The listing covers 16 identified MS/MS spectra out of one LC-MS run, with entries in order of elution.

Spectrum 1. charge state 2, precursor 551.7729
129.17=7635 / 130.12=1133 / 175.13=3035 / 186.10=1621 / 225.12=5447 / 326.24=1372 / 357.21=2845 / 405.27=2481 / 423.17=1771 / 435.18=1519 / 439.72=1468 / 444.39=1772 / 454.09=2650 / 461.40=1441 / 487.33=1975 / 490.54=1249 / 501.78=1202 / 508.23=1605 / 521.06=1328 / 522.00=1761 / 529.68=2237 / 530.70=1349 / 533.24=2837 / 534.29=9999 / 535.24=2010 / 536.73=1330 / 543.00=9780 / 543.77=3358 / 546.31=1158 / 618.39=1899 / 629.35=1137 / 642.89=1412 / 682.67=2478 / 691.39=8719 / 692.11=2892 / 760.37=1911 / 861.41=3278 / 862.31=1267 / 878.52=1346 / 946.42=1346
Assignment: SHTGERPYR
Confidence: secure
Runners-up: -
Formula: C46H71N17O15
Precursor error: -0.3 ppm
Neutral mass: 1101.531 Da
What each peak is: 175.13: y1, 225.12: b2, 326.24: b3, 435.18: y3, 439.72: y7(2+), 508.23: y8(2+), 543.00: precursor-H2O(2+), 760.37: y6-NH3, 861.41: y7-NH3, 862.31: y7-NH3 isotope, 878.52: y7

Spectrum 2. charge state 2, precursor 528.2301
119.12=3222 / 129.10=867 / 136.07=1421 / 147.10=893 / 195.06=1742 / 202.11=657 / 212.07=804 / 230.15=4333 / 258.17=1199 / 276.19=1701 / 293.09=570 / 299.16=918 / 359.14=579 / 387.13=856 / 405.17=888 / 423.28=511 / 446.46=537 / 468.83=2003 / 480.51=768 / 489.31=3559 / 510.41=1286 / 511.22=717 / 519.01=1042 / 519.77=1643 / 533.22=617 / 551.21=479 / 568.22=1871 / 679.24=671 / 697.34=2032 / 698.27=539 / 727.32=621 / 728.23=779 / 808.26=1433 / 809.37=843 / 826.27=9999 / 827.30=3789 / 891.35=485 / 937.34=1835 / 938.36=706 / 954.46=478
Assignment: TQEEYEEK
Confidence: secure
Runners-up: -
Formula: C44H66N10O20
Precursor error: +0.2 ppm
Neutral mass: 1054.446 Da
What each peak is: 129.10: y1-H2O, 136.07: imm. Y, 147.10: y1, 202.11: a2, 212.07: b2-H2O, 230.15: b2, 258.17: y2-H2O, 276.19: y2, 359.14: b3, 387.13: y3-H2O, 405.17: y3, 468.83: y7-H2O(2+), 519.01: precursor-H2O(2+), 551.21: y4-NH3, 568.22: y4, 679.24: y5-H2O, 697.34: y5, 698.27: y5 isotope, 808.26: y6-H2O, 809.37: y6-H2O isotope, 826.27: y6, 827.30: y6 isotope, 891.35: b7-H2O, 937.34: y7-NH3, 938.36: y7-NH3 isotope, 954.46: y7

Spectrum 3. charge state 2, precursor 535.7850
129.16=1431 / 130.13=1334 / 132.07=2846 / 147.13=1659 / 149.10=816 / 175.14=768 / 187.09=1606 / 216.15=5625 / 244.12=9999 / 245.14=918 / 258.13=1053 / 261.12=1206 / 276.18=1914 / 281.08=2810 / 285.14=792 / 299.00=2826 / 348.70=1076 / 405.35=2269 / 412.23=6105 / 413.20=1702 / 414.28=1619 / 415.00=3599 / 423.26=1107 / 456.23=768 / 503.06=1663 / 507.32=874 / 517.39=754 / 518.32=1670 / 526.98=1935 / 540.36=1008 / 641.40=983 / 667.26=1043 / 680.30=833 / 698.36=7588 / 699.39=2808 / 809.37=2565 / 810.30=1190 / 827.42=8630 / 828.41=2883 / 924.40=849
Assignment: GWEGTKPPAK
Confidence: secure
Runners-up: -
Formula: C49H75N13O14
Precursor error: -0.2 ppm
Neutral mass: 1069.555 Da
What each peak is: 129.16: y1-H2O, 147.13: y1, 216.15: a2, 244.12: b2, 405.35: y8-H2O(2+), 412.23: y4, 413.20: y4 isotope, 507.32: y9(2+), 526.98: precursor-H2O(2+), 540.36: y5, 641.40: y6, 698.36: y7, 699.39: y7 isotope, 827.42: y8, 828.41: y8 isotope, 924.40: b9

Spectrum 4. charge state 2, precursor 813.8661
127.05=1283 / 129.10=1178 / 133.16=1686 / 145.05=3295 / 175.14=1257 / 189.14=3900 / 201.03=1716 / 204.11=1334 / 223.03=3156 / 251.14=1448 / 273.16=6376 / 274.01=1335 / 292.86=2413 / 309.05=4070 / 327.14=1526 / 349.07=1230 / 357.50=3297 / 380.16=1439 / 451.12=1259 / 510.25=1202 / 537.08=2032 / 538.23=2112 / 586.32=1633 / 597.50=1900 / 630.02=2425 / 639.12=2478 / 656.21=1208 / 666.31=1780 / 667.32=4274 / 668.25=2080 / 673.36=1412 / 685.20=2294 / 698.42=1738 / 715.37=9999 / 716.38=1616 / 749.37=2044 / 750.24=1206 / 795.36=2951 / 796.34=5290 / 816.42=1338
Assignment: SYEAAKAEQNTTEAN
Confidence: probable
Runners-up: -
Formula: C66H103N19O29
Precursor error: +0.5 ppm
Neutral mass: 1625.718 Da
What each peak is: 133.16: y1, 204.11: y2, 223.03: a2, 251.14: b2, 380.16: b3, 451.12: b4, 597.50: b11(2+)

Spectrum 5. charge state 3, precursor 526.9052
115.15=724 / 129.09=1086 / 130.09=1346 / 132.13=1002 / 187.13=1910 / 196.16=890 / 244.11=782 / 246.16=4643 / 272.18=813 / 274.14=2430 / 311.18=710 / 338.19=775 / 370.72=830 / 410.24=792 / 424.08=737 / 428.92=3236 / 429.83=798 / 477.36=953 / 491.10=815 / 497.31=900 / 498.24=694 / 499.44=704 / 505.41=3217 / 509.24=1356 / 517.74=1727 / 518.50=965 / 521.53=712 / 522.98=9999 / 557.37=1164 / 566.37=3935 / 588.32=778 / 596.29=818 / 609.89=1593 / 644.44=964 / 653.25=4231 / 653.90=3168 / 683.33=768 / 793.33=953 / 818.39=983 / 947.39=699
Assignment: SWSSSPEDDSTKPR
Confidence: secure
Runners-up: -
Formula: C65H99N19O27
Precursor error: -1.3 ppm
Neutral mass: 1577.694 Da
What each peak is: 246.16: a2, 272.18: y2, 274.14: b2, 522.98: y9(2+), 557.37: y10-H2O(2+), 566.37: y10(2+), 588.32: y5, 609.89: y11(2+), 644.44: y12-H2O(2+), 653.25: y12(2+), 818.39: y7, 947.39: y8

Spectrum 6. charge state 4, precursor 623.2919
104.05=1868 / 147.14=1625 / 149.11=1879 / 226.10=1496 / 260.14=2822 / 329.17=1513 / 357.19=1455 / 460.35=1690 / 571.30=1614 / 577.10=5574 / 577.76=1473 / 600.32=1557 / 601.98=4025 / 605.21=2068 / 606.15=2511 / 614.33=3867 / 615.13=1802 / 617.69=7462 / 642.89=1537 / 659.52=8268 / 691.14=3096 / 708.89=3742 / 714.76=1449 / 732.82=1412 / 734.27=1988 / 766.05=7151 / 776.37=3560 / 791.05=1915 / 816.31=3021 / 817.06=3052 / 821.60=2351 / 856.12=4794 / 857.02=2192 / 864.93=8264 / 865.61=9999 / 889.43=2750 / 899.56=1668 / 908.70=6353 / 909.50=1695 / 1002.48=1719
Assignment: MQAESQSPTNVDLEDKEREQR
Confidence: probable
Runners-up: -
Formula: C99H164N32O41S
Precursor error: -2.7 ppm
Neutral mass: 2489.138 Da
What each peak is: 104.05: imm. M, 260.14: b2, 460.35: b4, 571.30: y4-NH3 or y14-H2O(3+), 577.10: y14(3+), 601.98: y9(2+), 606.15: y15(3+), 659.52: y10(2+), 708.89: y11(2+), 734.27: a7, 766.05: y12(2+) or b14(2+), 816.31: y13(2+), 864.93: y14(2+), 899.56: y15-H2O(2+), 908.70: y15(2+)

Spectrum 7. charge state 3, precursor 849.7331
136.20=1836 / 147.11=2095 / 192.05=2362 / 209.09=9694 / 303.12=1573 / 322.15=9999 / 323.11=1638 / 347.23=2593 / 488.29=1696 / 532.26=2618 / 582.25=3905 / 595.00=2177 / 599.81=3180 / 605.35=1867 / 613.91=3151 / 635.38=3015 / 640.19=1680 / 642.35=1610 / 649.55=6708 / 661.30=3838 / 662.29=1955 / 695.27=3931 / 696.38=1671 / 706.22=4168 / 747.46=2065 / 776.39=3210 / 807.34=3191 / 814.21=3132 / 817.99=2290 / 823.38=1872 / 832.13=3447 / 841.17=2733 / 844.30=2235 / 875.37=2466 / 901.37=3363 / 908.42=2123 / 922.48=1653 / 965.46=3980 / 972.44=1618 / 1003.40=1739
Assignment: GPVLDGHNTGDYALTAGTTAM(ox)NAQR
Confidence: probable
Runners-up: -
Formula: C105H167N33O39S
Precursor error: -1.8 ppm
Neutral mass: 2546.177 Da
What each peak is: 136.20: imm. Y, 303.12: y2, 488.29: y4, 532.26: b11(2+), 613.91: b12(2+), 635.38: y5, 640.19: b13-H2O(2+), 649.55: b13(2+), 661.30: y13(2+), 706.22: y6 or b14(2+), 747.46: b15-H2O(2+), 807.34: y7, 908.42: y8, 965.46: y9

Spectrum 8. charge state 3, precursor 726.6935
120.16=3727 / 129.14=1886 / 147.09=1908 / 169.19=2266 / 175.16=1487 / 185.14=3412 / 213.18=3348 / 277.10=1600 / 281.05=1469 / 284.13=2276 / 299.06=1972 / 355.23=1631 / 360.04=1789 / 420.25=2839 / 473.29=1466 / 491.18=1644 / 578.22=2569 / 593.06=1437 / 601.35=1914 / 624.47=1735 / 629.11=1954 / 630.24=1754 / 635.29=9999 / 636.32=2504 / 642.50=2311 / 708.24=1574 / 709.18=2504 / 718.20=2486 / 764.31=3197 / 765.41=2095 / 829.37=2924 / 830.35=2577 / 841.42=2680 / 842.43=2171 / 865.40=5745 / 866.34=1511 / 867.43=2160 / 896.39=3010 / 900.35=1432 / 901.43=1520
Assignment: LVASGPSQTPVFETEGSAGTSR
Confidence: probable
Runners-up: -
Formula: C92H148N26O35
Precursor error: -0.6 ppm
Neutral mass: 2177.059 Da
What each peak is: 120.16: imm. F, 175.16: y1, 185.14: a2, 213.18: b2, 284.13: b3, 420.25: y4, 473.29: y5-H2O, 491.18: y5, 578.22: y6, 593.06: b12(2+), 635.29: y7, 636.32: y7 isotope, 764.31: y8, 841.42: b9, 865.40: y9, 866.34: y9 isotope

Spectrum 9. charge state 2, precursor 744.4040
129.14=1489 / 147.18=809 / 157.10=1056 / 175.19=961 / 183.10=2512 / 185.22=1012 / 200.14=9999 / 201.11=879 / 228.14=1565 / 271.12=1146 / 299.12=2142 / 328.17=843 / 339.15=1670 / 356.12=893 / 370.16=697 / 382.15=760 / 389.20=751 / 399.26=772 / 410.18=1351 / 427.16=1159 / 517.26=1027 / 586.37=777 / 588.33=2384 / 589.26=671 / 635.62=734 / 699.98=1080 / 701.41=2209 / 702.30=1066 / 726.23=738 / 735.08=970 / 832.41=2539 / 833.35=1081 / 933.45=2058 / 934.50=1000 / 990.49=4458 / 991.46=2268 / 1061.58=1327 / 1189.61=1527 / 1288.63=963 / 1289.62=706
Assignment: AQVGAAGTMLAQTLR
Confidence: secure
Runners-up: -
Formula: C62H110N20O20S
Precursor error: +0.6 ppm
Neutral mass: 1486.793 Da
What each peak is: 157.10: y1-H2O, 175.19: y1, 183.10: b2-NH3, 200.14: b2, 271.12: a3 or y2-NH3, 299.12: b3, 328.17: a4, 339.15: b4-NH3, 356.12: b4, 389.20: y3, 399.26: a5, 410.18: b5-NH3, 427.16: b5, 517.26: y4, 586.37: y12-H2O(2+), 588.33: y5, 589.26: y5 isotope, 699.98: y14-H2O(2+), 701.41: y6, 702.30: y6 isotope, 832.41: y7, 833.35: y7 isotope, 933.45: y8, 934.50: y8 isotope, 990.49: y9, 991.46: y9 isotope, 1061.58: y10, 1189.61: y12, 1288.63: y13, 1289.62: y13 isotope

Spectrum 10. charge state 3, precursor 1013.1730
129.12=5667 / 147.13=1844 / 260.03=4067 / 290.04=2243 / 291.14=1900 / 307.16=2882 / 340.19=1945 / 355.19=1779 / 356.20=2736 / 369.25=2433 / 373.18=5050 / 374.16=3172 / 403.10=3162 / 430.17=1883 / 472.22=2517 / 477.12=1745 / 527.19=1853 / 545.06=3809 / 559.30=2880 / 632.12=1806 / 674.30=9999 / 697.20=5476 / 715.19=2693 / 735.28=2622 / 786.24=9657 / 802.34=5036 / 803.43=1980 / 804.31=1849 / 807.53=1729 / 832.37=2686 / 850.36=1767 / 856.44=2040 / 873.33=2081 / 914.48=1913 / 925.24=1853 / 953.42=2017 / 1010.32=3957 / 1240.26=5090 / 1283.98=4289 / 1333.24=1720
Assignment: MKLVSPETEASEESLQFSLEKPTTAER
Confidence: probable
Runners-up: -
Formula: C130H213N33O48S
Precursor error: +0.3 ppm
Neutral mass: 3036.497 Da
What each peak is: 260.03: b2, 355.19: b3-H2O, 356.20: b3-NH3, 373.18: b3, 472.22: b4, 559.30: b5, 674.30: y6, 802.34: y7, 803.43: y7 isotope, 807.53: b15-H2O(2+), 914.48: y8-NH3, 1240.26: y22(2+), 1283.98: y23(2+), 1333.24: y24(2+)

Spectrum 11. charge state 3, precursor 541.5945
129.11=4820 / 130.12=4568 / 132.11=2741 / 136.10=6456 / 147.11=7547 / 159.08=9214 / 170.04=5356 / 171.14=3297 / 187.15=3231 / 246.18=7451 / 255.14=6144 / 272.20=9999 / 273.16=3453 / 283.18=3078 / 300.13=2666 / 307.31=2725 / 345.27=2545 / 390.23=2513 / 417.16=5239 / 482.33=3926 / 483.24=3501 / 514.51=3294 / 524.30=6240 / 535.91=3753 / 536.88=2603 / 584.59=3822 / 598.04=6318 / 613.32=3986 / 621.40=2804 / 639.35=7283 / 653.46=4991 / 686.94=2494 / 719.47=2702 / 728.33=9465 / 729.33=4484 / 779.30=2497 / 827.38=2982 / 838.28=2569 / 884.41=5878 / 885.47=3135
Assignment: WLEM(ox)YGVDMHVVK
Confidence: secure
Runners-up: -
Formula: C74H111N17O20S2
Precursor error: -1.0 ppm
Neutral mass: 1621.762 Da
What each peak is: 129.11: y1-H2O, 136.10: imm. Y, 147.11: y1, 159.08: imm. W, 246.18: y2, 272.20: a2, 300.13: b2, 307.31: y5(2+), 345.27: y3, 482.33: y4, 524.30: y9(2+), 535.91: precursor-H2O(3+), 598.04: y10(2+), 613.32: y5, 728.33: y6, 729.33: y6 isotope, 827.38: y7, 884.41: y8, 885.47: y8 isotope

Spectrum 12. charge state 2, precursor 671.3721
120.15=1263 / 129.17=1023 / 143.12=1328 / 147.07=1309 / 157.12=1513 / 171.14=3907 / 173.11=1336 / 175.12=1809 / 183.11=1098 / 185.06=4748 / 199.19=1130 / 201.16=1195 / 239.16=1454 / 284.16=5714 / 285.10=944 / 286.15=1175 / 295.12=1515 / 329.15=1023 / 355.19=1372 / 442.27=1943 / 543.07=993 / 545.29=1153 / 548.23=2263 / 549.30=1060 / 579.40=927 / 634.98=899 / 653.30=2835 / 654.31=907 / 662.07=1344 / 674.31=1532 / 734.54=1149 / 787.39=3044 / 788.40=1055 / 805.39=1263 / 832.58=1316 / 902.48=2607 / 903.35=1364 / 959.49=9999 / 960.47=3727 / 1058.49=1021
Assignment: LAVVGDLEEIQR
Confidence: secure
Runners-up: -
Formula: C58H100N16O20
Precursor error: -0.2 ppm
Neutral mass: 1340.730 Da
What each peak is: 157.12: a2 or y1-H2O, 175.12: y1, 185.06: b2, 284.16: b3, 286.15: y2-NH3, 355.19: a4, 545.29: y4, 579.40: y10(2+), 674.31: y5, 787.39: y6, 788.40: y6 isotope, 902.48: y7, 903.35: y7 isotope, 959.49: y8, 960.47: y8 isotope, 1058.49: y9

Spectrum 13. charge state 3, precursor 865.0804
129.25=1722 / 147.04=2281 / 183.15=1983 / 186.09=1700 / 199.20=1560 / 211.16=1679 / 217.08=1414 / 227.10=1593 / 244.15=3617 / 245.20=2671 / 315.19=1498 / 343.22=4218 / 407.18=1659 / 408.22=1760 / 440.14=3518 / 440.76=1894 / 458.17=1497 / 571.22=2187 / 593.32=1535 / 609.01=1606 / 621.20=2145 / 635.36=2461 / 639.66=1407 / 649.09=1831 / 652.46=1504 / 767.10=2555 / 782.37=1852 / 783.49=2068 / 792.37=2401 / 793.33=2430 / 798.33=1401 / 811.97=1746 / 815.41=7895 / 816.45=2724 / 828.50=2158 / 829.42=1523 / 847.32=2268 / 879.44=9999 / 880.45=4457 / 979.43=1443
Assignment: KGPPLGGGEGETESADTMPFVM(ox)LTR
Confidence: probable
Runners-up: -
Formula: C110H177N29O39S2
Precursor error: -0.2 ppm
Neutral mass: 2592.219 Da
What each peak is: 186.09: b2, 440.14: y7(2+), 635.36: y5, 782.37: y6, 783.49: b17-H2O(2+), 792.37: b17(2+), 793.33: b9, 879.44: y7, 880.45: y7 isotope, 979.43: b11

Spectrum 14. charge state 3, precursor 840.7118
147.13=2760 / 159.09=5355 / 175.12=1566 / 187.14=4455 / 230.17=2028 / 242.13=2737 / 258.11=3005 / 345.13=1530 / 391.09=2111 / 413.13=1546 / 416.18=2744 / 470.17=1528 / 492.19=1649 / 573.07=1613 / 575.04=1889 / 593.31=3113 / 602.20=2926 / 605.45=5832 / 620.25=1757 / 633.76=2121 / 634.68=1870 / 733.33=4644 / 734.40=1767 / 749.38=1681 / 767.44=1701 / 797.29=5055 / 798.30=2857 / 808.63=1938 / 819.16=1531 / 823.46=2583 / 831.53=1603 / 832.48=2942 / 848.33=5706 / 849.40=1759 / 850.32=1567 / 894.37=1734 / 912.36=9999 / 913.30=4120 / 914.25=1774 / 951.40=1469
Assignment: SVASQFFTQEEGPSIDGM(ox)TTSER
Confidence: secure
Runners-up: -
Formula: C105H162N28O42S
Precursor error: +0.5 ppm
Neutral mass: 2519.114 Da
What each peak is: 159.09: a2, 175.12: y1, 187.14: b2, 230.17: a3, 258.11: b3, 345.13: b4, 391.09: y3, 492.19: y4, 593.31: y5, 602.20: b6-H2O, 605.45: y11(2+), 620.25: b6, 633.76: y12(2+), 749.38: b7-H2O, 767.44: b7, 797.29: y7, 798.30: y7 isotope, 894.37: y8-H2O, 912.36: y8, 913.30: y8 isotope, 951.40: y17(2+)

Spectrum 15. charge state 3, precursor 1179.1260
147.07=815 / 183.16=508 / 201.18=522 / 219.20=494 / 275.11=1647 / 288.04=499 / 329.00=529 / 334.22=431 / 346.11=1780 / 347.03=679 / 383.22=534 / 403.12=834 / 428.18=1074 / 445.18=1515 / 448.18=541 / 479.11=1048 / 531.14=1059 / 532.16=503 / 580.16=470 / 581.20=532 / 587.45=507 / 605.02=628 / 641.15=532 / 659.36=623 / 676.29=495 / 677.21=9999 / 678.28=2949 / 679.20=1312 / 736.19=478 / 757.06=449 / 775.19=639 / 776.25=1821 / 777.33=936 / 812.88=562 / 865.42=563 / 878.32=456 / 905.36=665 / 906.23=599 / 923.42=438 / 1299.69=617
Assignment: NC(cam)AVC(cam)NC(cam)GGGPC(cam)DSVTGEC(cam)LEEGFEVPTGC(cam)DK
Confidence: probable
Runners-up: -
Formula: C138H215N41O56S6
Precursor error: +0.0 ppm
Neutral mass: 3534.356 Da
What each peak is: 147.07: y1, 275.11: b2, 329.00: b3-NH3, 346.11: b3, 428.18: b4-NH3, 445.18: b4, 479.11: y4, 580.16: y5, 677.21: y6, 678.28: y6 isotope, 776.25: y7, 777.33: y7 isotope, 905.36: y8

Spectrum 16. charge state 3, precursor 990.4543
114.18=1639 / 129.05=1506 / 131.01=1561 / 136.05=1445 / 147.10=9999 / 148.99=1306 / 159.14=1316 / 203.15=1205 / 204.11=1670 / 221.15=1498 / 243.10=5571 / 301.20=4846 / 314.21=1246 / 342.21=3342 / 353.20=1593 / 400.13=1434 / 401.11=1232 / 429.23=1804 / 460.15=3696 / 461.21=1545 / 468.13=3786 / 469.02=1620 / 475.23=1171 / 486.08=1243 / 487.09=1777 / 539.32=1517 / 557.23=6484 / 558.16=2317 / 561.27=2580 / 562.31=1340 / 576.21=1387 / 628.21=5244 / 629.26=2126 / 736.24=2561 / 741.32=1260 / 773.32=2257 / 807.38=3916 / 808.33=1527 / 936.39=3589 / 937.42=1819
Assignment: (ac)-AEVSGAALSQAGWYLSDEGVEAC(cam)TSSPGK
Confidence: secure
Runners-up: -
Formula: C126H193N33O48S
Precursor error: +0.5 ppm
Neutral mass: 2968.341 Da
What each peak is: 114.18: b1, 129.05: y1-H2O, 136.05: imm. Y, 147.10: y1, 159.14: imm. W, 204.11: y2, 243.10: b2, 301.20: y3, 314.21: a3, 342.21: b3, 429.23: b4, 475.23: y5, 486.08: b5, 539.32: b6-H2O, 557.23: b6, 558.16: b6 isotope, 576.21: y6, 628.21: b7, 629.26: b7 isotope, 736.24: y7, 741.32: b8, 807.38: y8, 808.33: y8 isotope, 936.39: y9, 937.42: y9 isotope

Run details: Organism(s): Mus musculus. The study asks how the piRNA-guided protein MIWI2 directs de novo DNA methylation of young transposable elements in male foetal germ cells. Anti-HA affinity purifications from foetal testes of mice carrying HA-tagged SPOCD1 were compared with the same purification from wild-type testes to find SPOCD1-associated proteins, with lysates treated with benzonase. Sample details: material: foetal testis; time: embryonic day 16.5; genotype: wild type; treatment: benzonase; extract: anti-HA immunoprecipitation. Protease used: trypsin. Which instrument and fragmentation? Orbitrap Fusion Lumos and HCD. The fragment scans are low resolution (about ±0.5 m/z).